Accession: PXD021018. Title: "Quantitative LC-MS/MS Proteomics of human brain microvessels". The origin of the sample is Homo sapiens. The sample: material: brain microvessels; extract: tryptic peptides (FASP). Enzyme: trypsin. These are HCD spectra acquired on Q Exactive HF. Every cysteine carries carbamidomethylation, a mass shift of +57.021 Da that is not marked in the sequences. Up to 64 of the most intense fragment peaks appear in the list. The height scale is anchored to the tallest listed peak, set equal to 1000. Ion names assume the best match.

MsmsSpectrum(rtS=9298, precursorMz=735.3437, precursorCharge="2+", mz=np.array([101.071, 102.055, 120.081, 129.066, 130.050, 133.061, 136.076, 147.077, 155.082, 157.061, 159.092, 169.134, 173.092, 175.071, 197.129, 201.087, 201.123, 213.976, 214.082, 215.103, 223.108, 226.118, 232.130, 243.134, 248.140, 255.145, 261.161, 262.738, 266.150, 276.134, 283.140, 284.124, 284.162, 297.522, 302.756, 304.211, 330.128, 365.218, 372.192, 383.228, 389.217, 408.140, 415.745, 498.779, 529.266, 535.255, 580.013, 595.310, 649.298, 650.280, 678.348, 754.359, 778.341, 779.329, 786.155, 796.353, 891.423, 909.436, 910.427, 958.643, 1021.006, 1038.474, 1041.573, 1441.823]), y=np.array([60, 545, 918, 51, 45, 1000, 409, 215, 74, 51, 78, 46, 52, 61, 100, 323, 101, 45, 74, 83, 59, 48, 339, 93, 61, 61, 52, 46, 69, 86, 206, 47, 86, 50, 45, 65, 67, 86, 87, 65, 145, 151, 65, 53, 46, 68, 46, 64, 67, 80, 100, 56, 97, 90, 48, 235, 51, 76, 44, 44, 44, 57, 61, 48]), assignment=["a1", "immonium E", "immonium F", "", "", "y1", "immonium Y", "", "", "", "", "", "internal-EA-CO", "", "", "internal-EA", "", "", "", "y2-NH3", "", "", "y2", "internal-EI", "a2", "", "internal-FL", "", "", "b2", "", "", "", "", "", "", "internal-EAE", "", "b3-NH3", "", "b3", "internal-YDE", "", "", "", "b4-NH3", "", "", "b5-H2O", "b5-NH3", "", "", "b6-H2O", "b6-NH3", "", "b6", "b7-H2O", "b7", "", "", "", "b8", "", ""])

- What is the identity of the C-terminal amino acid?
  N, that is, asparagine.

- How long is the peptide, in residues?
  12 residues in total.

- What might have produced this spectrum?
  1. QFLYDEIEAEVN	99%

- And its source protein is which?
  Cytoplasmic FMR1-interacting protein 1 (CYFIP1, Q7L576), residues 685 to 696 (not unique: other genes encoding it, 1).

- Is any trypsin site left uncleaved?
  The peptide contains none.

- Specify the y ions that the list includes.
  y1 and y2.